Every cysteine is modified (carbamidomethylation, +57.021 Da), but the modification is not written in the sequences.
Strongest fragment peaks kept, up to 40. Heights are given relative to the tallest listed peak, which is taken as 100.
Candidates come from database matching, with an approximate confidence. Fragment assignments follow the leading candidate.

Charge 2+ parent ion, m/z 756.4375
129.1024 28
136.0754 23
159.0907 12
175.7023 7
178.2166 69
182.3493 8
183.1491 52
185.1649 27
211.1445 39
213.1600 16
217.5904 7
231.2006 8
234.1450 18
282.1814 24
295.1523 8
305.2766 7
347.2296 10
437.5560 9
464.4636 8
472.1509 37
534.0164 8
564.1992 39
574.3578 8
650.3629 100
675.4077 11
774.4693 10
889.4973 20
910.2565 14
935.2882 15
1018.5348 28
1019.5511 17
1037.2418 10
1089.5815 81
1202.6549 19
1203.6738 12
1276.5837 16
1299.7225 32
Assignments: 234.1450 (y2 +SK), 347.2296 (y3 +L), 574.3578 (y5 +NI), 675.4077 (y6 +T), 774.4693 (y7 +V), 889.4973 (y8 +D), 1018.5348 (y9 +E), 1089.5815 (y10 +A), 1202.6549 (y11 +L), 1299.7225 (y12 +P), 650.3629 (y12^2), 213.1600 (b2 +VL), 129.1024 (y1-H2O), 185.1649 (a2), 183.1491 (int. LP-CO), 211.1445 (int. LP), 282.1814 (int. PLA)
Best candidate: VLPLAEDVTNILSK (high, 99%)
Elemental formula: C68H118N16O22; Error: -0.1 ppm; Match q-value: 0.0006; Source protein: Vitamin D-binding protein (GC, F6WR51); Residues: 267-280; Protein's organism: Macaca mulatta; Observed mass: 1510.860 Da; Cleavage: one end was not made by the enzyme; Stretches of unproven order: V1-L2, N10-I11, S13-K14

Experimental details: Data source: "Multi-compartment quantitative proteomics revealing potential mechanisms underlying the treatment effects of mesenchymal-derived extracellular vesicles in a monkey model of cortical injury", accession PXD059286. Organism(s): Macaca mulatta. Experimental condition: material: depleted plasma; health: cortical injury of primary motor cortex; time: 14 days after injury (before second infusion). Proteins were proteolysed with trypsin. Acquired on Orbitrap Fusion Lumos with HCD.